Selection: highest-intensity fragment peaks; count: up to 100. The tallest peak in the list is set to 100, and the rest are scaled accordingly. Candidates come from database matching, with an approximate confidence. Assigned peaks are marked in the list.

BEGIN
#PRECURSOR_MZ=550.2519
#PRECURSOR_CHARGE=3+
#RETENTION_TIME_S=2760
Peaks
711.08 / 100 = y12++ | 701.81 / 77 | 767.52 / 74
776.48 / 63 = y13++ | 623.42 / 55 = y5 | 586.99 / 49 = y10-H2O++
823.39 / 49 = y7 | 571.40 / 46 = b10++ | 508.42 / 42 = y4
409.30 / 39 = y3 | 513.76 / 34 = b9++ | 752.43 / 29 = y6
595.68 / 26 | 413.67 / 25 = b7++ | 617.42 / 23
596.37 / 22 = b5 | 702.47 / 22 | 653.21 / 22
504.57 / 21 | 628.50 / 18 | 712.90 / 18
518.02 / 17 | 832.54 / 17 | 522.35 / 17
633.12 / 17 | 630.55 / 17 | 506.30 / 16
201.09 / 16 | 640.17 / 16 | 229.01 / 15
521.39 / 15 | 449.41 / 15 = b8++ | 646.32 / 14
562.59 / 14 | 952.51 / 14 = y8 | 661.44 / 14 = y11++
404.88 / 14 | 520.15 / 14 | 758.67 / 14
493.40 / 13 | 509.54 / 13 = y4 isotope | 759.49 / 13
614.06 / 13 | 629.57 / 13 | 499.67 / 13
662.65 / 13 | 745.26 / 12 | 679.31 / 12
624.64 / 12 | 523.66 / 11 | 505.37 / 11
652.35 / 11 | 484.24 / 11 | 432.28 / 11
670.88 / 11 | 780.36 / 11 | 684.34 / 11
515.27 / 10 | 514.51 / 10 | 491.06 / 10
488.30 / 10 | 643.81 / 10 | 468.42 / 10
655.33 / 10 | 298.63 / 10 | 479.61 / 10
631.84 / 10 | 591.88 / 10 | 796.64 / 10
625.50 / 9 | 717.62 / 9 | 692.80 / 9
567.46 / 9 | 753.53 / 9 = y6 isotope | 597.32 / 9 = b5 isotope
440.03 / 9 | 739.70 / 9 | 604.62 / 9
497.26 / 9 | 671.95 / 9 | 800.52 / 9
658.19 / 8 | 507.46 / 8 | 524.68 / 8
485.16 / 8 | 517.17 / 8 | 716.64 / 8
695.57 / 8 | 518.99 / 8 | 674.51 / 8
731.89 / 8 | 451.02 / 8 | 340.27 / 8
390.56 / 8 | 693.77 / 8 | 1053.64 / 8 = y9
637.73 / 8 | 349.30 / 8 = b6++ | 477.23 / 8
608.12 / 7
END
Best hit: PMVMHTEAEDVSFR
Reliability: 99%
Formula: C70H109N19O23S2 | Monoisotopic mass: 1647.7385 Da | Precursor error: -2.8 ppm | Bonds covered: 10 of 13 | Specificity: one end was not made by the enzyme

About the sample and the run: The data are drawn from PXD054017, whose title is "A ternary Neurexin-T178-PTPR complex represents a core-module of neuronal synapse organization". Species listed for the study: Mus musculus and Rattus norvegicus. Recorded for this sample: material: brain membrane fraction; treatment: affinity purification with anti-NRX3; method: Orbitrap Elite, CID top10. The proteins had been digested by trypsin. Peptides were fragmented with CID. Fragments were measured at unit resolution, so match them within 0.5 m/z.